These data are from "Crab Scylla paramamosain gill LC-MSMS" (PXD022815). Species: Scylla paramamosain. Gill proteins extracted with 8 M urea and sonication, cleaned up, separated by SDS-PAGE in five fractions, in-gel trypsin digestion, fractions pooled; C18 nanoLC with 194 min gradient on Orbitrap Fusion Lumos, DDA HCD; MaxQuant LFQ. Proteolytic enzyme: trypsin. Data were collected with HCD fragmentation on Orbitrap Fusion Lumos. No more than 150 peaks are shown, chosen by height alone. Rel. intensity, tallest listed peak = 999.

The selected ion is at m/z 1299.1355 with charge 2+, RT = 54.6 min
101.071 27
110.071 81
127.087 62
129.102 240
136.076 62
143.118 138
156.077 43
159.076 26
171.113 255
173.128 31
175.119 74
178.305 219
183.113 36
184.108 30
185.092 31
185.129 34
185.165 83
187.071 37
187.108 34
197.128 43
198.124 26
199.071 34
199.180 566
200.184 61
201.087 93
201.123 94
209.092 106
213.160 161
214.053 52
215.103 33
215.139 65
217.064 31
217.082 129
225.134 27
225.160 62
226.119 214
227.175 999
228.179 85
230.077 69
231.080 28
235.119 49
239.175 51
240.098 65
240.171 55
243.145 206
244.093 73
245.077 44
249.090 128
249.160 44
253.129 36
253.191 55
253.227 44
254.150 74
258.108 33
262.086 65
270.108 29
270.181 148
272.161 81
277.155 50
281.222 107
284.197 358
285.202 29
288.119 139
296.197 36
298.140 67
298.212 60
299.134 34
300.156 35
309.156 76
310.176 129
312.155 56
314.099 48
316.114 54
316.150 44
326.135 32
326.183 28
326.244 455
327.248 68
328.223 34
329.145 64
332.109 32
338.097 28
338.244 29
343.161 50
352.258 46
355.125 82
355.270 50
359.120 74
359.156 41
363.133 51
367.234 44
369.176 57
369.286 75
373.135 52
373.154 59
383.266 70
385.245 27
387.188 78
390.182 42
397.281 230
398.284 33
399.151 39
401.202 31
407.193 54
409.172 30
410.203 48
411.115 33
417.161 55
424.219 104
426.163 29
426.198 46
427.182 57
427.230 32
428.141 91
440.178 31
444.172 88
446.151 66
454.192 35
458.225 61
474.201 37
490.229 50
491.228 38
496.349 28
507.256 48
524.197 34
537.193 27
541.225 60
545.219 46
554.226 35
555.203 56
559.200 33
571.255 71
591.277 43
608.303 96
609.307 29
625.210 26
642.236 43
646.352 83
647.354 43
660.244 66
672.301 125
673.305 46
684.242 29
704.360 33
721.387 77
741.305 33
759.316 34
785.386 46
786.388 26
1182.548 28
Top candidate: LLVAVTDAEQDVNDESIITM(+15.99)NKY - 0.90
Monoisotopic mass: 2596.2578 Da | Backbone bonds with an ion: 9 of 22 | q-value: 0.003 | Protein's organism: Scylla paramamosain | Precursor neutral mass: 2596.256 Da
Matched peaks: 101.071 -> imm. Q, 136.076 -> imm. Y, 199.180 -> a2, 200.184 -> a2 isotope, 227.175 -> b2, 228.179 -> b2 isotope, 254.150 -> int AVT-H2O, 270.108 -> int TDA-H2O, 270.181 -> int VAV, 272.161 -> int AVT, 284.197 -> int LVA, 285.202 -> int LVA isotope, 288.119 -> int TDA, 298.140 -> int VTD-H2O, 310.176 -> y2, 314.099 -> int DES-H2O, 316.114 -> int DAE, 316.150 -> int VTD, 326.244 -> b3, 327.248 -> b3 isotope, 328.223 -> int IIT, 329.145 -> int AEQ, 332.109 -> int DES, 343.161 -> int QDV, 355.125 -> int EQD-H2O, 359.120 -> int NDE, 363.133 -> int TM(+15.99)N, 369.286 -> a4, 373.135 -> int EQD, 383.266 -> int LVAV, 387.188 -> int AVTD, 390.182 -> int M(+15.99)NK, 397.281 -> b4, 398.284 -> b4 isotope, 407.193 -> y3-NH3, 417.161 -> int TDAE, 424.219 -> y3, 444.172 -> int DAEQ, 446.151 -> int NDES, 491.228 -> int TM(+15.99)NK, 496.349 -> b5, 507.256 -> y4-CH4SO, 554.226 -> y4-NH3, 571.255 -> y4, 608.303 -> y5-CH4SO, 609.307 -> y5-CH4SO isotope, 672.301 -> y5, 673.305 -> y5 isotope, 721.387 -> y6-CH4SO, 785.386 -> y6, 786.388 -> y6 isotope